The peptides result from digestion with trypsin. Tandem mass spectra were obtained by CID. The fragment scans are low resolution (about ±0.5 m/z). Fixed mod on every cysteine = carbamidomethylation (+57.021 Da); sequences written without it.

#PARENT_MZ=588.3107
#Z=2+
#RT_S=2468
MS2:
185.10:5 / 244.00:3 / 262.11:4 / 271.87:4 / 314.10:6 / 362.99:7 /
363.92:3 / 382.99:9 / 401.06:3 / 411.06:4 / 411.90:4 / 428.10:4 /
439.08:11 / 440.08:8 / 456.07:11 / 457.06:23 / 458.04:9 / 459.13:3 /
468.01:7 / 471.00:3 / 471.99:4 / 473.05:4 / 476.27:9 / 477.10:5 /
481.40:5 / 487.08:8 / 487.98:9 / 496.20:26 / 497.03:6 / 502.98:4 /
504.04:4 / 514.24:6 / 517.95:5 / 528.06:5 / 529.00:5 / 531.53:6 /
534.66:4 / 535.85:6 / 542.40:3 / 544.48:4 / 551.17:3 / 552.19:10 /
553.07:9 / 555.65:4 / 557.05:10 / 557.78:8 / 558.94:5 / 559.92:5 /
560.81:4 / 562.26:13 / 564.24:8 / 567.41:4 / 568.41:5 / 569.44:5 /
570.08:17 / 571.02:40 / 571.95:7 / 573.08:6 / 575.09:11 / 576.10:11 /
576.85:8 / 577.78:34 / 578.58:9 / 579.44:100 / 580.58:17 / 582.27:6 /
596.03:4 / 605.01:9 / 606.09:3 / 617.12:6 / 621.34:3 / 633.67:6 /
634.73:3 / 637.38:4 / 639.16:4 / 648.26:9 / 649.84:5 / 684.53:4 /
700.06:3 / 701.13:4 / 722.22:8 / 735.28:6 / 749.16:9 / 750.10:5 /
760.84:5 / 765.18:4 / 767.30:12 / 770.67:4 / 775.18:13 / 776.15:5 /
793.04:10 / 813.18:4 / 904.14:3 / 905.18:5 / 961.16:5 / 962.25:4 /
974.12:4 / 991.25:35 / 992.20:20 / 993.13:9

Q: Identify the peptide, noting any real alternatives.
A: ALSEGLELTDK - confident

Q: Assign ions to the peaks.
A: 271.87 = b3 | 362.99 = y3 | 382.99 = b4-H2O | 401.06 = b4 | 476.27 = y4 | 496.20 = y9 2+ | 571.02 = b6 | 571.95 = b6 M+1 | 579.44 = precursor-H2O 2+ | 605.01 = y5 | 606.09 = y5 M+1 | 775.18 = y7 | 776.15 = y7 M+1 | 813.18 = b8 | 991.25 = y9 | 992.20 = y9 M+1

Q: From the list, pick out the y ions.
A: y3, y4, y5, y7 and y9.